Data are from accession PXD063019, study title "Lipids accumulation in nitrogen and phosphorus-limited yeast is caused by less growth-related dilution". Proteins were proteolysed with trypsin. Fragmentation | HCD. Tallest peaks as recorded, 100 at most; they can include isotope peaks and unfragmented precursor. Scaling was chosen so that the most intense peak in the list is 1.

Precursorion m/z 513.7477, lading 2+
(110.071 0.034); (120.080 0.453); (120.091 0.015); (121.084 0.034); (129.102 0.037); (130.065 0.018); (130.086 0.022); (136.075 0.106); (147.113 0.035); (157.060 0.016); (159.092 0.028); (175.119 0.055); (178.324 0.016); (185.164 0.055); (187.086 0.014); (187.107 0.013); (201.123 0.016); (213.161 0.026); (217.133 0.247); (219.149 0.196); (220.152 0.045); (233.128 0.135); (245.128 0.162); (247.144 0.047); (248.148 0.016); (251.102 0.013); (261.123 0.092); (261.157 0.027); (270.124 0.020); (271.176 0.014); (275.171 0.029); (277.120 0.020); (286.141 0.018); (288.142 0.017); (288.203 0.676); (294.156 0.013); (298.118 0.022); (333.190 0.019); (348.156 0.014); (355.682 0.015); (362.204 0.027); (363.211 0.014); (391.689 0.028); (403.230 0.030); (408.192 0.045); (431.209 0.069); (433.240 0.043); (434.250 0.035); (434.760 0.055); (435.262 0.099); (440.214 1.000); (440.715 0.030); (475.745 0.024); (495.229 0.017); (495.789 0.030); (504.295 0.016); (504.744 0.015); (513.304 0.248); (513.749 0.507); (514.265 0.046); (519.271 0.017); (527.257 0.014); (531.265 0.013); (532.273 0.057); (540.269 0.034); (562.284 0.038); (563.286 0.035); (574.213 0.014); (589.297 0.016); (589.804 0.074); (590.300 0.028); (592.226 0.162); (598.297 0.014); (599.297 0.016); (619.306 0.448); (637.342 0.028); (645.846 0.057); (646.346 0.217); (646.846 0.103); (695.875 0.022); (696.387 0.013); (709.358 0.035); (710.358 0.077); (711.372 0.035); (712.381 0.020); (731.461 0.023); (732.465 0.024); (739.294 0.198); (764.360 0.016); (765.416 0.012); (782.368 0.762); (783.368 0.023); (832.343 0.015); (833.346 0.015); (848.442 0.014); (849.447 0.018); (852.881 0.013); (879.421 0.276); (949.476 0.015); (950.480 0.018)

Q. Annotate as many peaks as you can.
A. 175.119 is y1 | 288.203 is y2 | 403.230 is y3 | 532.273 is y4 | 619.306 is y5 | 782.368 is y6 | 391.689 is y6^2+ | 879.421 is y7 | 440.214 is y7^2+ | 245.128 is b2 | 408.192 is b3 | 495.229 is b4 | 739.294 is b6 | 271.176 is y2-NH3 | 514.265 is y4-H2O | 764.360 is y6-H2O | 431.209 is y7-H2O^2+ | 217.133 is a2 | 504.744 is precursor-H2O^2+ | 513.749 is precursor^2+ | 233.128 is int(PY-CO) | 251.102 is int(YS) | 261.123 is int(PY) | 348.156 is int(PYS) | 592.226 is int(PYSED) | 120.080 is immonium F | 136.075 is immonium Y | 121.084 is immonium F iso1 | 440.715 is y7^2+ iso1 | 783.368 is y6 iso1

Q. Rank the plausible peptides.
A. FPYSEDIR
Reliability: 99%
Looks chimeric with: EWFEATGGK [z=2] - 147.113 is y1 | 261.157 is y3 | 362.204 is y4 | 433.240 is y5 | 562.284 is y6